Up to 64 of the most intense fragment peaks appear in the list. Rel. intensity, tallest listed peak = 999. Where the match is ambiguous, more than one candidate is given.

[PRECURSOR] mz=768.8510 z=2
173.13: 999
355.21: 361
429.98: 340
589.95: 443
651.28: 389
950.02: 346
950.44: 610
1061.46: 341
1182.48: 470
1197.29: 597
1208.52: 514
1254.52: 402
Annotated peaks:
ion	m/z
y3	355.21
y8	950.44
y10	1208.52
b10	1182.48
y9-H2O	1061.46
a2	173.13
Best candidate: SIQEEHDVEDAHK
Conf.: fair
Precursor neutral mass: 1535.687 Da

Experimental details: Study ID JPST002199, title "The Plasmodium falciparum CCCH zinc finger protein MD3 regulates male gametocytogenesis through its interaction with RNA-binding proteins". Experimental condition: organism: Plasmodium falciparum. Proteolysis: trypsin. Fragmentation by HCD.